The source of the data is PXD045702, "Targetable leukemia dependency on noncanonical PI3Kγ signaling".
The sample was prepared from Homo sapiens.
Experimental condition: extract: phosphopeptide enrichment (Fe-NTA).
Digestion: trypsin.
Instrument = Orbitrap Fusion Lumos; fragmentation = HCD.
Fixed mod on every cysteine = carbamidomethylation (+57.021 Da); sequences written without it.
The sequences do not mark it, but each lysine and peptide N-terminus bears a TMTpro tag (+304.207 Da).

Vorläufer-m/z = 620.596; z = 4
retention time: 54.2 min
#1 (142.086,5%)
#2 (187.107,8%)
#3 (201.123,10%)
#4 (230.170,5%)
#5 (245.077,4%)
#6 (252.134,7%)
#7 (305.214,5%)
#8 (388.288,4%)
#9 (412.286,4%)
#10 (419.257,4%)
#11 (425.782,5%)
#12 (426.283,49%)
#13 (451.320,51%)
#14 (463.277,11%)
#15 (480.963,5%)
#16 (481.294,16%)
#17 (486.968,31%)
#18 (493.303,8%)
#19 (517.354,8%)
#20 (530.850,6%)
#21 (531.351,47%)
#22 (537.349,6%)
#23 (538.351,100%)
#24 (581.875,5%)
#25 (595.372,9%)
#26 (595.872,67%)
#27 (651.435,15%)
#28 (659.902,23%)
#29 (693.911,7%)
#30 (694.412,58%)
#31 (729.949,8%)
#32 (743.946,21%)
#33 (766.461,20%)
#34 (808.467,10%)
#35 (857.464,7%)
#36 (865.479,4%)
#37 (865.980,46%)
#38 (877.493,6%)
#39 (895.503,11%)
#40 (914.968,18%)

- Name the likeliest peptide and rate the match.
  NKPLEQS(+79.97)VEDLSK
Assignment confidence: 0.99

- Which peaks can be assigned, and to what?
  451.320 is y1, 538.351 is y2, 651.435 is y3, 766.461 is y4, 895.503 is y5, 419.257 is b1, 426.283 is b2++, 531.351 is b4++, 595.872 is b5++, 659.902 is b6++, 857.464 is b9++, 914.968 is b10++, 877.493 is y5-H2O, 694.412 is b7-H3PO4++, 743.946 is b8-H3PO4++, 808.467 is b9-H3PO4++, 865.980 is b10-H3PO4++, 201.123 is int. LS, 245.077 is int. ED, 305.214 is cleaved tag

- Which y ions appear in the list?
  y1, y2, y3, y4 and y5.

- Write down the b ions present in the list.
  b1, b2, b4, b5, b6, b9 and b10.